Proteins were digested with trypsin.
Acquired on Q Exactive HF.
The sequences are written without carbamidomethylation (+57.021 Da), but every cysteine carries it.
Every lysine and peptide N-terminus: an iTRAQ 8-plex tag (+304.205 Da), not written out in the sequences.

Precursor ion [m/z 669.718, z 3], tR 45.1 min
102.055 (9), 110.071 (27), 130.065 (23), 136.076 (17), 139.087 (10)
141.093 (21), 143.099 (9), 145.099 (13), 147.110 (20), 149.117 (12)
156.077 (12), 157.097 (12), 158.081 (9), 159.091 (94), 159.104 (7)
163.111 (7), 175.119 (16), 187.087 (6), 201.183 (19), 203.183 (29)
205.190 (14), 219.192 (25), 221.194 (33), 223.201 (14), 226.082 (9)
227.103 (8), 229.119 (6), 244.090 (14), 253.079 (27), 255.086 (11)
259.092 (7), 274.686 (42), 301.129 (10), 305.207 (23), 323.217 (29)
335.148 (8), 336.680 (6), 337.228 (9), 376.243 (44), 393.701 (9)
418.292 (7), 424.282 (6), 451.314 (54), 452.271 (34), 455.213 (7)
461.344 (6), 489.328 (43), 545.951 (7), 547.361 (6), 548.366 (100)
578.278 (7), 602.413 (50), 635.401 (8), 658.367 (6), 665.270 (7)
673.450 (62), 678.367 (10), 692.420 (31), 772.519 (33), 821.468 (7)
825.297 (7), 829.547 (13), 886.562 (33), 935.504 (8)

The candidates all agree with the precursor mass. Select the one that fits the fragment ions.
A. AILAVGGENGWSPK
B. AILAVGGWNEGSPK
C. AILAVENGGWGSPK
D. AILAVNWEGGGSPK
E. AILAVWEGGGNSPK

AILAVGGWNEGSPK, labeled B. Count the b and y ions that match: 12 for A, 14 for B, 10 for C, 12 for D and 9 for E.

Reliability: 0.99
Labelled peaks: [(102.055, "Imm-E"), (157.097, "int. VG"), (159.091, "Imm-W"), (226.082, "int. NE-H2O"), (244.090, "int. NE"), (274.686, "y2²⁺"), (301.129, "int. WN"), (376.243, "b1"), (451.314, "y1"), (461.344, "a2"), (489.328, "b2"), (548.366, "y2"), (602.413, "b3"), (635.401, "y3"), (673.450, "b4"), (692.420, "y4"), (772.519, "b5"), (821.468, "y5"), (829.547, "b6"), (886.562, "b7"), (935.504, "y6")]